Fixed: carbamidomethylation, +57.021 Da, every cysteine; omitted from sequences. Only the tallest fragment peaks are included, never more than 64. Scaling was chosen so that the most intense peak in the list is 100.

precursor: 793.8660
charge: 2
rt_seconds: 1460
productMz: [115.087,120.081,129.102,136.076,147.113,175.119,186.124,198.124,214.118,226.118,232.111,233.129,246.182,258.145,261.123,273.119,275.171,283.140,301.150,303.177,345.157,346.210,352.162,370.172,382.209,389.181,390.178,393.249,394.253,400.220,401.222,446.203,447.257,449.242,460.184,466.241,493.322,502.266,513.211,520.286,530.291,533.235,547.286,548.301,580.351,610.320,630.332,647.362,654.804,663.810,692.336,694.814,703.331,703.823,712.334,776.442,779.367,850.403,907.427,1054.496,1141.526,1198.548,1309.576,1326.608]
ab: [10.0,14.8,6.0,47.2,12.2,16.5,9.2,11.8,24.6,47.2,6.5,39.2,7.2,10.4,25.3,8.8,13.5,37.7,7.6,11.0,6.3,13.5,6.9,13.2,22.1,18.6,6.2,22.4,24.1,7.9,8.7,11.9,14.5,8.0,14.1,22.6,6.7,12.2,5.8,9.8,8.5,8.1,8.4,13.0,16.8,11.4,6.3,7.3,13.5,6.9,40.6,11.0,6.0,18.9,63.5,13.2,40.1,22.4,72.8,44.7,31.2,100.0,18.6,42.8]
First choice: YPQGSFGASPEYGAR
ID confidence: 99%
Formula: C71H99N19O23
Matched intensity: 69%
Bonds covered: 12 of 14
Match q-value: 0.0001
Source protein: Uncharacterized protein (MXAN_4293, Q1D4F5)
Stretches of unproven order: P10-E11, G13-A14
Assignments: 120.08 imm. F | 136.08 imm. Y | 175.12 y1 | 198.12 int(PQ-CO) | 226.12 int(PQ) | 233.13 a2 | 261.12 b2 | 273.12 int(QGS) | 283.14 int(PQG) | 303.18 y3 | 370.17 int(PQGS) | 389.18 b3 | 446.20 b4 | 466.24 y4 | 533.24 b5 | 654.80 y13-H2O++ | 663.81 y13++ | 692.34 y6 | 703.33 y14-H2O++ | 703.82 y14-NH3++ | 712.33 y14++ | 779.37 y7 | 850.40 y8 | 907.43 y9 | 1054.50 y10 | 1141.53 y11 | 1198.55 y12 | 1309.58 y13-NH3 | 1326.61 y13

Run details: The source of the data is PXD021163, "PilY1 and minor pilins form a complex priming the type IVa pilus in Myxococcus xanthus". The biological source of the sample is Myxococcus xanthus DK 1622. Conditions of this sample: strain: DK1622 derivative. Protein cleavage by trypsin. The mass spectrometer was Q Exactive.